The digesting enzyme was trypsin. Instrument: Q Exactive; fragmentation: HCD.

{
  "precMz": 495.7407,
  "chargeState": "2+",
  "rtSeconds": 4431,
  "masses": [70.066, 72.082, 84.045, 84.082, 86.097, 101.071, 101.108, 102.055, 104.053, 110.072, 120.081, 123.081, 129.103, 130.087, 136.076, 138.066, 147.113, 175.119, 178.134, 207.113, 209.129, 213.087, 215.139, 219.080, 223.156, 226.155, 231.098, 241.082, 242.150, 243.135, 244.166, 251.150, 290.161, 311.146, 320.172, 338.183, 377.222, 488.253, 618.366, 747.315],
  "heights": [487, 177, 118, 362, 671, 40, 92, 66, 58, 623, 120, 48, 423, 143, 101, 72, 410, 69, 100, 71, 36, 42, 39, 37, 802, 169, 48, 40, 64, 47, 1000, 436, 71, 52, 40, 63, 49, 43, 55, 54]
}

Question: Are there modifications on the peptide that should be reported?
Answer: None.

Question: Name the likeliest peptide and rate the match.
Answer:
1. HISMYDPK 0.95

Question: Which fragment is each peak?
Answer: [(244.17, "y2"), (223.16, "a2"), (86.10, "imm. L/I"), (110.07, "imm. H"), (70.07, "imm. P"), (251.15, "b2"), (129.10, "y1-H2O"), (147.11, "y1"), (84.08, "imm. K-NH3"), (226.16, "y2-H2O"), (130.09, "y1-NH3"), (136.08, "imm. Y"), (101.11, "imm. K"), (338.18, "b3"), (104.05, "imm. M"), (747.32, "b6"), (213.09, "int DP"), (320.17, "b3-H2O"), (219.08, "int SM")]